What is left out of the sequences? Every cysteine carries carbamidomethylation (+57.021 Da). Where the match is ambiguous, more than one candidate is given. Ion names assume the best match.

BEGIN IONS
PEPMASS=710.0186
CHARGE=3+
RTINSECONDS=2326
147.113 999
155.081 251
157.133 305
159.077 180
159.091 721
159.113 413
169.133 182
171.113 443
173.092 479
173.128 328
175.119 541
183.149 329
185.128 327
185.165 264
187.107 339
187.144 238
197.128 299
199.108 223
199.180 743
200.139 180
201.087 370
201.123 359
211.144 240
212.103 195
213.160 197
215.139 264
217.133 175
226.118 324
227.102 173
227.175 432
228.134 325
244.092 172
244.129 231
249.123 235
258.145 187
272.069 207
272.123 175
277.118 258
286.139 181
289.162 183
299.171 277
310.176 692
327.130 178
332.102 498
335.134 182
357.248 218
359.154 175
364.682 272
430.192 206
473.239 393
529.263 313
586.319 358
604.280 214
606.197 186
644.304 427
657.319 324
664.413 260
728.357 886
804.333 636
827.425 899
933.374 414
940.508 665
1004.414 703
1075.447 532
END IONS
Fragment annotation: 147.113 = y1, 310.176 = y2, 473.239 = y3, 644.304 = y5, 804.333 = y6, 933.374 = y7, 1004.414 = y8, 1075.447 = y9, 244.129 = b2, 359.154 = b3, 430.192 = b4, 529.263 = b5, 657.319 = b6, 728.357 = b7, 364.682 = b7(2+), 827.425 = b8, 940.508 = b9, 226.118 = b2-H2O, 227.102 = b2-NH3, 157.133 = int(LA-CO), 171.113 = int(AV), 173.092 = int(AE-CO), 185.128 = int(LA), 185.165 = int(VL-CO), 199.180 = int(LL-CO), 200.139 = int(VQ-CO), 201.087 = int(AE), 213.160 = int(VL), 227.175 = int(LL), 228.134 = int(VQ), 272.123 = int(AAE), 286.139 = int(DAV), 299.171 = int(AVQ), 332.102 = int(CGN), 335.134 = int(GNY)
Top candidate: DKDAVQAVLLAAECGNYYK
Confidence in the match: 99%
Calculated mass: 2127.0307 Da
Mass error: +1.6 ppm
Backbone bonds with an ion: 16 of 18
Neutral mass: 2127.034 Da

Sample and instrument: The peptides result from digestion with trypsin. MS2 spectra: HCD, acquired on Q Exactive.